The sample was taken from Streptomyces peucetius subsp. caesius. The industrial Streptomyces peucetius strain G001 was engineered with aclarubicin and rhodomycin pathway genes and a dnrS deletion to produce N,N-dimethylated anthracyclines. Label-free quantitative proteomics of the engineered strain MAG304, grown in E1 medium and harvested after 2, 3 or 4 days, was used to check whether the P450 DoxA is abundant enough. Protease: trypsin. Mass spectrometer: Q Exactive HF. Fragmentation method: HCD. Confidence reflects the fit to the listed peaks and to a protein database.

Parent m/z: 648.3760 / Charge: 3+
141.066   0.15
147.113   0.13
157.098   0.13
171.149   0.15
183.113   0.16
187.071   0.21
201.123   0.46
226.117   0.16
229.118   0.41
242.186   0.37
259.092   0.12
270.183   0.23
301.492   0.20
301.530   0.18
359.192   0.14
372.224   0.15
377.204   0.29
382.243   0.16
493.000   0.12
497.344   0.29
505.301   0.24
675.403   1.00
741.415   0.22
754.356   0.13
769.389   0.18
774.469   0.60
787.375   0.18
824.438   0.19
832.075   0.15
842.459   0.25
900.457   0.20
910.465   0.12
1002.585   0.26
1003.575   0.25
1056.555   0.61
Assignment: GVLKVN[+0.9840]ETVDIVGIKTEK (fairly confident)
Modified residues: deamidation on N6; Theoretical neutral mass: 1942.0987 Da; Error: +3.9 ppm; Residues whose order the peaks leave open: G1-V2, K4-V5, N6-E7, G13-I14, T16-E17
Assigned peaks: 147.113 y1, 377.204 y3, 505.301 y4, 675.403 y6, 774.469 y7, 1002.585 y9, 157.098 b2, 270.183 b3, 497.344 b5, 741.415 b7, 842.459 b8, 1056.555 b10, 359.192 y3-H2O, 824.438 b8-H2O, 242.186 a3, 183.113 internal TV-H2O, 201.123 internal TV, 229.118 internal DI